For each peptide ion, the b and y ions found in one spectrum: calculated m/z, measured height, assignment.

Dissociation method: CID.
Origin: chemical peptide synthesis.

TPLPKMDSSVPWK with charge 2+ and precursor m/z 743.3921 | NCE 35
-----
(312.192 141) b_3
(333.192 81) y_2
(392.207 30) b_7^2
(409.245 40) b_4
(430.245 899) y_3
(475.226 20) y_8^2
(479.239 20) b_9^2
(529.313 81) y_4
(537.340 30) b_5
(539.273 91) y_9^2
(577.300 40) b_11^2
(587.800 596) y_10^2
(616.345 30) y_5
(644.342 616) y_11^2
(668.380 61) b_6
(670.339 51) b_12^2
(692.868 141) y_12^2
(703.377 354) y_6
(783.407 232) b_7
(818.404 121) y_7
(870.439 30) b_8
(949.445 202) y_8
(957.471 263) b_9
(1056.539 1000) b_10
(1077.540 61) y_9
(1153.592 20) b_11
(1174.593 858) y_10
(1287.677 81) y_11
(1339.672 81) b_12
-----

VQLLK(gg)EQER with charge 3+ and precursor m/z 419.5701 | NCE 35
-----
(175.119 20) y_1
(228.134 180) b_2
(304.162 50) y_2
(341.218 100) b_3
(348.724 30) b_5^2
(402.204 260) y_5^2
(432.220 80) y_3
(454.302 60) b_4
(458.746 170) y_6^2
(477.274 20) b_7^2
(515.288 1000) y_7^2
(541.796 10) b_8^2
(561.263 100) y_4
(579.317 80) y_8^2
(803.401 20) y_5
-----

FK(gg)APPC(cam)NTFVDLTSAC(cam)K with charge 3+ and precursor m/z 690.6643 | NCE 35
-----
(279.655 20) b_4^2
(307.143 90) y_2
(328.182 30) b_5^2
(340.176 10) y_6^2
(378.181 160) y_3
(390.214 160) b_2
(397.689 20) y_7^2
(408.197 60) b_6^2
(447.223 50) y_8^2
(461.251 450) b_3
(465.213 670) y_4
(515.742 440) b_8^2
(520.758 90) y_9^2
(558.303 160) b_4
(566.260 470) y_5
(571.282 110) y_10^2
(589.277 550) b_9^2
(628.303 100) y_11^2
(638.811 630) b_10^2
(655.356 120) b_5
(679.344 440) y_6
(696.324 10) b_11^2
(708.318 10) y_12^2
(752.866 180) b_12^2
(756.845 30) y_13^2
(794.371 1000) y_7
(803.390 680) b_13^2
(805.371 200) y_14^2
(815.387 140) b_6
(840.890 130) y_15^2
(846.906 240) b_14^2
(882.425 60) b_15^2
(893.440 880) y_8
(929.430 120) b_7
(962.440 220) b_16^2
(1030.477 80) b_8
(1040.508 270) y_9
(1141.556 50) y_10
(1177.546 20) b_9
(1255.599 30) y_11
-----

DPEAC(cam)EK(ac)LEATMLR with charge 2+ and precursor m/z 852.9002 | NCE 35
-----
(288.203 110) y_2
(342.130 220) b_3
(413.167 210) b_4
(417.231 40) y_7^2
(419.243 280) y_3
(436.676 40) b_7^2
(493.218 30) b_8^2
(502.284 80) y_8^2
(520.291 700) y_4
(557.740 50) b_9^2
(566.805 20) y_9^2
(573.197 300) b_5
(591.328 670) y_5
(593.258 60) b_10^2
(643.782 60) b_11^2
(646.820 140) y_10^2
(682.339 50) y_11^2
(702.240 310) b_6
(709.302 20) b_12^2
(720.371 1000) y_6
(765.844 90) b_13^2
(795.387 320) y_13^2
(833.455 530) y_7
(872.345 440) b_7
(985.430 640) b_8
(1003.560 450) y_8
(1114.472 520) b_9
(1132.603 390) y_9
(1185.509 410) b_10
(1286.557 390) b_11
(1292.634 670) y_10
(1363.671 420) y_11
(1417.597 30) b_12
(1530.682 130) b_13
-----

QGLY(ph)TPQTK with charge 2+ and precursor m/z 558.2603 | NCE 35
-----
(186.087 10) b_2
(248.160 80) y_2
(299.171 60) b_3
(376.219 20) y_3
(409.178 10) y_6^2
(465.720 350) y_7^2
(473.272 1000) y_4
(494.231 40) y_8^2
(542.201 40) b_4
(574.320 510) y_5
(643.249 10) b_5
(817.349 410) y_6
(868.360 20) b_7
(930.433 60) y_7
(969.408 20) b_8
(987.455 30) y_8
-----

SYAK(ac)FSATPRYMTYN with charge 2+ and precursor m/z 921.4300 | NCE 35
-----
(296.124 20) y_2
(397.172 30) y_3
(449.719 30) b_8^2
(492.245 80) b_4
(498.245 30) b_9^2
(528.212 30) y_4
(558.761 20) y_9^2
(576.296 30) b_10^2
(602.277 50) y_10^2
(639.314 130) b_5
(657.828 30) b_11^2
(675.811 40) y_11^2
(691.276 70) y_5
(723.348 20) b_12^2
(726.346 30) b_6
(760.864 140) y_12^2
(773.872 180) b_13^2
(796.382 70) y_13^2
(797.383 110) b_7
(847.377 190) y_6
(855.403 330) b_14^2
(898.430 360) b_8
(944.429 1000) y_7
(1045.477 350) y_8
(1116.514 140) y_9
(1151.584 70) b_10
(1203.546 360) y_10
(1314.648 80) b_11
(1350.615 220) y_11
(1445.688 230) b_12
(1546.736 130) b_13
-----

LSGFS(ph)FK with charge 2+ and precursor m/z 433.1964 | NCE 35
-----
(147.113 40) y_1
(201.123 430) b_2
(258.145 20) b_3
(294.181 60) y_2
(304.628 30) y_4^2
(333.138 40) y_5^2
(376.654 180) y_6^2
(405.213 1000) b_4
(461.180 50) y_3
(572.212 20) b_5
(608.248 40) y_4
(665.269 930) y_5
(719.280 30) b_6
(752.302 350) y_6
-----

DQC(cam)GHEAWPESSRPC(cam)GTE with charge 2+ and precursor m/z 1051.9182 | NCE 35
-----
(563.213 40) y_5
(598.204 50) b_5
(719.314 40) y_6
(727.246 140) b_6
(753.320 20) y_13^2
(770.815 30) b_13^2
(798.284 210) b_7
(806.346 40) y_7
(821.849 30) y_14^2
(850.360 20) y_15^2
(893.378 130) y_8
(899.357 20) b_15^2
(927.868 10) b_16^2
(930.375 70) y_16^2
(978.392 70) b_17^2
(984.363 550) b_8
(994.405 90) y_17^2
(1022.421 30) y_9
(1119.474 1000) y_10
(1210.458 50) b_10
(1297.490 10) b_11
(1305.553 260) y_11
(1376.590 190) y_12
(1505.633 90) y_13
(1540.623 70) b_13
(1642.691 20) y_14
(1699.713 20) y_15
-----

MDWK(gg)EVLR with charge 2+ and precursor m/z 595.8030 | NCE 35
-----
(175.119 50) y_1
(247.075 40) b_2
(288.203 130) y_2
(379.730 10) y_5^2
(387.271 120) y_3
(433.154 50) b_3
(472.769 1000) y_6^2
(508.747 10) b_7^2
(516.314 360) y_4
(530.283 170) y_7^2
(675.292 120) b_4
(758.452 250) y_5
(804.334 50) b_5
(903.403 110) b_6
(944.531 100) y_6
(1016.487 150) b_7
(1059.558 60) y_7
-----

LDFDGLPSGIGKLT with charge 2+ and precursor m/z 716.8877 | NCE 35
-----
(229.118 20) b_2
(233.150 20) y_2
(361.245 20) y_3
(376.187 20) b_3
(418.266 180) y_4
(491.214 90) b_4
(529.298 10) y_11^2
(531.350 40) y_5
(548.235 90) b_5
(588.372 100) y_6
(600.817 60) b_12^2
(602.832 180) y_12^2
(657.359 530) b_13^2
(660.346 40) y_13^2
(661.319 420) b_6
(675.404 60) y_7
(758.372 10) b_7
(772.456 1000) y_8
(845.404 50) b_8
(885.540 60) y_9
(902.425 40) b_9
(942.562 170) y_10
(1015.509 210) b_10
(1057.589 60) y_11
(1072.531 30) b_11
(1200.626 110) b_12
(1204.657 30) y_12
(1313.710 20) b_13
-----

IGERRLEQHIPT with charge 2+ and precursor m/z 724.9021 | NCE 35
-----
(217.118 50) y_2
(330.202 20) y_3
(427.746 30) b_7^2
(456.257 40) b_4
(467.261 60) y_4
(491.775 60) b_8^2
(560.305 500) b_9^2
(575.328 670) y_9^2
(595.320 100) y_5
(612.358 40) b_5
(616.847 1000) b_10^2
(639.849 30) y_10^2
(665.373 200) b_11^2
(668.360 30) y_11^2
(837.446 50) y_7
(854.484 140) b_7
(982.543 30) b_8
(993.548 30) y_8
(1119.602 10) b_9
(1232.686 20) b_10
-----